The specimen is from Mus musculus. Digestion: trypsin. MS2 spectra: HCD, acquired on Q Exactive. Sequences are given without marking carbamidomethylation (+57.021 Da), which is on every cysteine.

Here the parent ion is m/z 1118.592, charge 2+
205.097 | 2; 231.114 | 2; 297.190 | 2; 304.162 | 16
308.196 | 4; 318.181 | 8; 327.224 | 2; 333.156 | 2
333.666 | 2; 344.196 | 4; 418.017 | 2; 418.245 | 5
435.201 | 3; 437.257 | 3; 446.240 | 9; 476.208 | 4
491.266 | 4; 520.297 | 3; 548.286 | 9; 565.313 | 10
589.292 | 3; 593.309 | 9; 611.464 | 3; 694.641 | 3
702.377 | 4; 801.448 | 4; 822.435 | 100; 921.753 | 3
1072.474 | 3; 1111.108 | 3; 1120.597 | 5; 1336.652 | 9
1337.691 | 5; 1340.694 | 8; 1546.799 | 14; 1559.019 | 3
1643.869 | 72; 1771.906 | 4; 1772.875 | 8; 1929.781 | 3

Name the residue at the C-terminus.
That is arginine (R).

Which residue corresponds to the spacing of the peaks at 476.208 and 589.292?
The residue mass of leucine or isoleucine (L/I) is 113.084, which matches the gap of 113.084.

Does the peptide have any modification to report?
Modifications to report: none.

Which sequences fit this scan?
FGLFGAPPLSEGYVVLLGDER
Certainty: very high, 99%

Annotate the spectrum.
m/z 205.097: b(2)
m/z 304.162: y(2)
m/z 308.196: internal PPL
m/z 318.181: b(3)
m/z 476.208: y(4)
m/z 565.313: a(6)
m/z 589.292: y(5)
m/z 593.309: b(6)
m/z 702.377: y(6)
m/z 801.448: y(7)
m/z 822.435: y(15)²⁺
m/z 1120.597: y(10)
m/z 1336.652: b(13)
m/z 1546.799: y(14)
m/z 1643.869: y(15)
m/z 1771.906: y(17)

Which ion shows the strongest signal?
The annotation at m/z 822.435 is y(15)²⁺, which stands for the last 15 residues (PPLSEGYVVLLGDER), charge 2+.